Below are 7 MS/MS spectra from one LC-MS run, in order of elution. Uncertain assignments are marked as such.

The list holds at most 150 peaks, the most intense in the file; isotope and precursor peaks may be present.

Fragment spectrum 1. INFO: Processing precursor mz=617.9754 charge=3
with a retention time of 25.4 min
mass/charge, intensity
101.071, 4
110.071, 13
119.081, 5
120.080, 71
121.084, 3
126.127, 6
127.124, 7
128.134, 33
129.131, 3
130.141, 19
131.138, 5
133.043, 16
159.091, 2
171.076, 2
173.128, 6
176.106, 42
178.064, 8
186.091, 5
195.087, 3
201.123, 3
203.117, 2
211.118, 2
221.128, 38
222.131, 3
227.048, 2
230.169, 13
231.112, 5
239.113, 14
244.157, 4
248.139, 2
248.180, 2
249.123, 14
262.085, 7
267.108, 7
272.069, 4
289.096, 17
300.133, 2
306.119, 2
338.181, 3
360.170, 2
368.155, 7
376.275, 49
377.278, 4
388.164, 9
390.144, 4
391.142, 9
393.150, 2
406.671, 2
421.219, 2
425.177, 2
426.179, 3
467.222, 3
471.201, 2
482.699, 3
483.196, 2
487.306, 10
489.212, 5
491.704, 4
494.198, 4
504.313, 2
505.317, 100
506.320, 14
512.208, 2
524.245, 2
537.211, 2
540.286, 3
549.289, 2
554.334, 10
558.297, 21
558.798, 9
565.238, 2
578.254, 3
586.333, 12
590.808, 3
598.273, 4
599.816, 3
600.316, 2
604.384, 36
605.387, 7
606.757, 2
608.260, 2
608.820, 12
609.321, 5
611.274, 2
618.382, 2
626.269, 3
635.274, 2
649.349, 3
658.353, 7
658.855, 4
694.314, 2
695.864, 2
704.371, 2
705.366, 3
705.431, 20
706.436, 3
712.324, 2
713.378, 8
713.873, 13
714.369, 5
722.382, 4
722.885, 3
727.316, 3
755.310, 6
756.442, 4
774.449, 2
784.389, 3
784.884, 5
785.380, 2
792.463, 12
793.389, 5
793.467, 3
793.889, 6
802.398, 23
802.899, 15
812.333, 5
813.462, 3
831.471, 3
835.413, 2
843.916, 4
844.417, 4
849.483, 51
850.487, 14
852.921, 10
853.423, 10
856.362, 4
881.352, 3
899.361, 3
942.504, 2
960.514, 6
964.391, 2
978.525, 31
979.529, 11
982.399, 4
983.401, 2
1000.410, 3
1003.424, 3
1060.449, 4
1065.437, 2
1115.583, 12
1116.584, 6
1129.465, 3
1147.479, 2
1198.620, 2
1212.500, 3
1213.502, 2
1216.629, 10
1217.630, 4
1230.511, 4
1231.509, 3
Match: FTC[Carbamidomethyl]QVTHEGSTVEK[TMT6plex], 99%
Mass error: +0.4 ppm | Observed mass: 1850.904 Da | Residues the ladder does not order: none
Peak identities:
y2: 505.317
imm F: 120.080
y6: 849.483
y1: 376.275
a2: 221.128
y3: 604.384
reporter: 128.134
y7: 978.525
y12^2: 802.398
y8^2: 558.297
y4: 705.431
reporter: 130.141
int. C[Carbamidomethyl]Q: 289.096
imm C(cam): 133.043
y12^2 isotope: 802.899
y2 isotope: 506.320
b2: 249.123
y6 isotope: 850.487
int. TH: 239.113
imm H: 110.071
y11-17^2: 713.873
tag ion: 230.169
y8: 1115.583
y9^2: 608.820
y5: 792.463
y7 isotope: 979.529
y9: 1216.629
y2-18: 487.306
y13^2: 852.921
y13^2 isotope: 853.423
int. C[Carbamidomethyl]QV: 388.164
b3-18: 391.142
y8^2 isotope: 558.798
y11-18^2: 713.378
y10^2: 658.353
reporter: 127.124
y3 isotope: 605.387
int. TC[Carbamidomethyl]: 262.085
int. THE: 368.155
int. HE: 267.108
int. VT-28: 173.128
y7-18: 960.514
y8 isotope: 1116.584
reporter: 126.127
y12-18^2 isotope: 793.889
y12-18^2: 793.389
b2-18: 231.112
reporter: 131.138
y9^2 isotope: 609.321
int. TC[Carbamidomethyl]QV: 489.212
y11-17^2 isotope: 714.369
b11-18: 1230.511
y2-18^2: 244.157
b9: 1060.449
y11^2: 722.382
y1 isotope: 377.278
int. TC[Carbamidomethyl]Q: 390.144
y10^2 isotope: 658.855
y9 isotope: 1217.630
y13-18^2 isotope: 844.417
y13-18^2: 843.916
imm Q: 101.071
y10-18^2: 649.349
b10-18: 1129.465
y9-18^2: 599.816
y6-18: 831.471
int. VT: 201.123
b8: 1003.424
y4 isotope: 706.436
a2 isotope: 222.131
imm F isotope: 121.084
y5 isotope: 793.467
y11^2 isotope: 722.885
int. VTHE: 467.222
reporter: 129.131
int. VTH: 338.181
b11-18 isotope: 1231.509
int. THEG: 425.177
y8-18^2: 549.289
y9-18^2 isotope: 600.316
b10: 1147.479
b4: 537.211
y9-18: 1198.620
int. TH-28: 211.118
b10-18^2: 565.238
y5-18: 774.449

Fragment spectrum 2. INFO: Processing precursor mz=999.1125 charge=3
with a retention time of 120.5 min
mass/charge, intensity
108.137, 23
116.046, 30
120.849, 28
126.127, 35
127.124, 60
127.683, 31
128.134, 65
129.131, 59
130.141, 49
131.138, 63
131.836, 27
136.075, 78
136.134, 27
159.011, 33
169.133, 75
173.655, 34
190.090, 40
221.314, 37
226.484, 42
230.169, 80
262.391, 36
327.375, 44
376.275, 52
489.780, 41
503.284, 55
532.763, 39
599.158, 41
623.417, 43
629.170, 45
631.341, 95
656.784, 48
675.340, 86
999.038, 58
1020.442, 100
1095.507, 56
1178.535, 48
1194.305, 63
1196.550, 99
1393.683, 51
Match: [TMT6plex]-C[Carbamidomethyl]LQC[Carbamidomethyl]GGDGTTC[Carbamidomethyl]YPVTGTFDANDLSR as its M+1 isotope, 90%
Observed mass: 2994.316 Da (M+1 peak) | Residues the ladder does not order: C1-L2, C4-D7, G8-V14, G16-D19, A20-R25
Peak identities:
b7: 1020.442
y11: 1196.550
b3: 631.341
y6: 675.340
tag ion: 230.169
imm Y: 136.075
reporter: 128.134
reporter: 131.138
reporter: 127.124
reporter: 129.131
y10: 1095.507
b2: 503.284
reporter: 130.141
y11-18: 1178.535
reporter: 126.127

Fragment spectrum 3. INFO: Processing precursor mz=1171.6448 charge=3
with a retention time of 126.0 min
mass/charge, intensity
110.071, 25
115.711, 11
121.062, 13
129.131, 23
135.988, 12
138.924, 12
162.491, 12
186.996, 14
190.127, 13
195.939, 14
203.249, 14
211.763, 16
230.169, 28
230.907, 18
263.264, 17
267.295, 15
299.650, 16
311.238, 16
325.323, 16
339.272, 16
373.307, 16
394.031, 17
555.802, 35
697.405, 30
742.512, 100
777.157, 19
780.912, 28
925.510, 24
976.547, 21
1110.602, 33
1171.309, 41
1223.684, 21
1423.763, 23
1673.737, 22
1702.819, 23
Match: [TMT6plex]-IGPAEVENALAEHPAVAESAVVSSPDPIRK[TMT6plex] as its M+1 isotope, 60%
Observed mass: 3511.913 Da (M+1 peak)
Peak identities:
y4: 742.512
prec^3: 1171.309
b9: 1110.602
b5: 697.405
b13^2: 780.912
tag ion: 230.169
imm H: 110.071
b7: 925.510
b12: 1423.763
reporter: 129.131
b10: 1223.684
y17^2: 976.547

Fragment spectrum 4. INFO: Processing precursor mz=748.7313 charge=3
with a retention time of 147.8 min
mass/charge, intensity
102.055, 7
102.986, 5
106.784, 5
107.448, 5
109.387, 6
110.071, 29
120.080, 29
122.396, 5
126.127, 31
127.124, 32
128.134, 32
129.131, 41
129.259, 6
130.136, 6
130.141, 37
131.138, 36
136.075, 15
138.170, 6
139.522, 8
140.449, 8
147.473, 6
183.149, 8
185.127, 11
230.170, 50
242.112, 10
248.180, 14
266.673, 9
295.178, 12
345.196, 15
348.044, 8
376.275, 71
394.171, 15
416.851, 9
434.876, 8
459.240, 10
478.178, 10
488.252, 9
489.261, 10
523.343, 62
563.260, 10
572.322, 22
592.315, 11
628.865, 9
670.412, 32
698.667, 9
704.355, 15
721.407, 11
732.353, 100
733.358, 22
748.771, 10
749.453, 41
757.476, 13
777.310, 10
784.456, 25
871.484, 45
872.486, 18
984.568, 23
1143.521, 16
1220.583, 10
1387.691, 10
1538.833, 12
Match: [TMT6plex]-N[Deamidated]NLC[Carbamidomethyl]PSGSTVISNFFK[TMT6plex], 95%
Mass error: +2.6 ppm | Observed mass: 2243.172 Da | Residues the ladder does not order: P5-V10
Peak identities:
b4: 732.353
y1: 376.275
y2: 523.343
tag ion: 230.170
y5: 871.484
reporter: 129.131
reporter: 130.141
reporter: 131.138
y3: 670.412
reporter: 127.124
reporter: 128.134
reporter: 126.127
imm F: 120.080
y4: 784.456
y6: 984.568
b3: 572.322
b4 isotope: 733.358
y5 isotope: 872.486
b9-18: 1143.521
a4: 704.355
b1: 345.196
b2: 459.240
int. PSG: 242.112
reporter: 130.136

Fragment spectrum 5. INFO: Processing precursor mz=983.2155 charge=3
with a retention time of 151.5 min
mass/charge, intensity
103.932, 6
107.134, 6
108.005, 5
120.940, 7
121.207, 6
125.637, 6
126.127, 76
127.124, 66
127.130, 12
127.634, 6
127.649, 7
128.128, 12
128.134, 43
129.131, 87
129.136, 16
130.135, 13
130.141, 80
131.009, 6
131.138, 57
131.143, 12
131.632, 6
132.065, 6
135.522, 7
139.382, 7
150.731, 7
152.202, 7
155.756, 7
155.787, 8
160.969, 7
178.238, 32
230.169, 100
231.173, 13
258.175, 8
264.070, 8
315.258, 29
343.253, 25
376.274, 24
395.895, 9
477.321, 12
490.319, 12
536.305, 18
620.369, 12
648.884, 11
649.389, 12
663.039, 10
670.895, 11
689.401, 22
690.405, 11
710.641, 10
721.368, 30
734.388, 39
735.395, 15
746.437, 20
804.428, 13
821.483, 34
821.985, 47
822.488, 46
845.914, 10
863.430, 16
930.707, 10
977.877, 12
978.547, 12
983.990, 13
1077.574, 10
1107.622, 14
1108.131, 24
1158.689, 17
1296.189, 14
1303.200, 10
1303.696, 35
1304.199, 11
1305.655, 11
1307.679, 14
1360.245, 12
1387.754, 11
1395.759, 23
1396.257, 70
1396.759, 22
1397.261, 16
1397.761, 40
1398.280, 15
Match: [TMT6plex]-LFEDELTLDNLTRPQLVALC[Carbamidomethyl]K[TMT6plex] as its M+1 isotope, 45%; or [TMT6plex]-LFEDELTLDNLTRPQ[Deamidated]LVALC[Carbamidomethyl]K[TMT6plex], 30%; or [TMT6plex]-LFEDELTLDN[Deamidated]LTRPQLVALC[Carbamidomethyl]K[TMT6plex], 10%
Observed mass: 2946.625 Da (M+1 peak)
Peak identities for the leading candidate:
tag ion: 230.169
reporter: 129.131
reporter: 130.141
reporter: 126.127
reporter: 127.124
reporter: 131.138
y12^2 isotope: 821.985
y12^2 2nd isotope: 822.488
reporter: 128.134
b4: 734.388
y12^2: 821.483
a1: 315.258
b1: 343.253
y1: 376.274
y2: 536.305
reporter: 129.136
b5: 863.430
b4 isotope: 735.395
reporter: 130.135
tag ion isotope: 231.173
b2: 490.319
y3: 649.389
reporter: 127.130
reporter: 131.143
reporter: 128.128
y9-17^2: 648.884
b7: 1077.574

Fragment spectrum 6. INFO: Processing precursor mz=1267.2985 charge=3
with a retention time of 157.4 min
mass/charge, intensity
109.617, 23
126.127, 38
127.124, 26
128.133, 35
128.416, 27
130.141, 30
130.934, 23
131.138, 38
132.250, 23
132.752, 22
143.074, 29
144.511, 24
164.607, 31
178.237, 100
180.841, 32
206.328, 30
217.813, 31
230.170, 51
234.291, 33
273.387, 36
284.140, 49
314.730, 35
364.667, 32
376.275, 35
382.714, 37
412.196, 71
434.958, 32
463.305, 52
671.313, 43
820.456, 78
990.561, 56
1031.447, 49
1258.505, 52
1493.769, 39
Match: [TMT6plex]-M[Oxidation]NEDTGSDYITPWQLSQVVDGGGIGIVEESK[TMT6plex] as its M+1 isotope, 60%
Observed mass: 3798.874 Da (M+1 peak)
Peak identities:
y5: 820.456
int. PWQ: 412.196
y7: 990.561
y2: 463.305
b9: 1258.505
tag ion: 230.170
b8-64: 1031.447
b4-64: 671.313
reporter: 126.127
reporter: 131.138
reporter: 128.133
y1: 376.275
reporter: 130.141
reporter: 127.124

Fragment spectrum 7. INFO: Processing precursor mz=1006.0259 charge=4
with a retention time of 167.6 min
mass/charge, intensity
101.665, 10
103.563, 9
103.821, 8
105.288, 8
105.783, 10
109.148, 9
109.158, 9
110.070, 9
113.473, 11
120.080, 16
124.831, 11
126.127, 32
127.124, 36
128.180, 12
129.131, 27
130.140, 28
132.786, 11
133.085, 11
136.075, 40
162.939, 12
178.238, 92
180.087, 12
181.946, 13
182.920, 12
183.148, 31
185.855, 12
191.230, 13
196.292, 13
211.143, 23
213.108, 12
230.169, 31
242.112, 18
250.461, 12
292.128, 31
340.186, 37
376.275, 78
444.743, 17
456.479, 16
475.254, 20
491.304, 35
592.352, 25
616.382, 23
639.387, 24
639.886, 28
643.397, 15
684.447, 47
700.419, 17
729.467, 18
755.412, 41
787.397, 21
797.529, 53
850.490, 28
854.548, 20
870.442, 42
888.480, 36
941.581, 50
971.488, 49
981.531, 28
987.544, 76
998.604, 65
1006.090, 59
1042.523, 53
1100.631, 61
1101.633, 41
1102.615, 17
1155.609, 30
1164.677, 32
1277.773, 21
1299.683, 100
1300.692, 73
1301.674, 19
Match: [TMT6plex]-LLIDIGSGPSIYQLLSAC[Carbamidomethyl]ESFEEIIATDYTDK[TMT6plex] as its M+1 isotope, 90%
Observed mass: 4020.074 Da (M+1 peak) | Residues the ladder does not order: L1-D4, P9-I24
Peak identities:
y1: 376.275
b8: 998.604
b5: 797.529
y7: 1042.523
b7: 941.581
y6: 971.488
b4: 684.447
y5: 870.442
y4: 755.412
imm Y: 136.075
reporter: 127.124
y2: 491.304
reporter: 126.127
b10-18: 1164.677
tag ion: 230.169
y8: 1155.609
reporter: 130.140
reporter: 129.131
y3: 592.352
b11-18: 1277.773
b6: 854.548
int. SGP: 242.112
imm F: 120.080

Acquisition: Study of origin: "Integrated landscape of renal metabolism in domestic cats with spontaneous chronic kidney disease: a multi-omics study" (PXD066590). Species: Felis catus. The protease used was trypsin. The experiment used Orbitrap Fusion Lumos as its mass spectrometer.